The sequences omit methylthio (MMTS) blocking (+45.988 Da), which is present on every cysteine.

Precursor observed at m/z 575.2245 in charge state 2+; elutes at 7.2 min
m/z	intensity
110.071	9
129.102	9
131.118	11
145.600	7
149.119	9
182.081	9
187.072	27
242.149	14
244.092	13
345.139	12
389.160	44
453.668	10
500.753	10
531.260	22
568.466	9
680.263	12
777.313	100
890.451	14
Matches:
  GEGEPCGGGGAGR - 0.90
Precursor mass error: +0.5 ppm | Matched intensity: 64% | Bond coverage: 5 of 12 | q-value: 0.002 | Species: Homo sapiens | Measured neutral mass: 1148.434 Da | Residues the ladder does not order: G1-E2, G7-R13
Assigned peaks:
| m/z | ion |
|---|---|
| 187.072 | b2 |
| 244.092 | b3 |
| 389.160 | y9^2 |
| 531.260 | y7 |
| 680.263 | y8 |
| 777.313 | y9 |

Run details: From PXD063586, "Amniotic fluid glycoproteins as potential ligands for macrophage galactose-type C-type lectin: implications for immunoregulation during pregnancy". Source organism: Homo sapiens. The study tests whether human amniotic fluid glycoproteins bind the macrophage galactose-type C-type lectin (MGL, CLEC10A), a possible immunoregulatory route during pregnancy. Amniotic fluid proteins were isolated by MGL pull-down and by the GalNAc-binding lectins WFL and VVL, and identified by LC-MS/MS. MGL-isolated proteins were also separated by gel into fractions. Experimental condition: material: amniotic fluid. Protease for the digest: trypsin. Instrument | Orbitrap Exploris 480.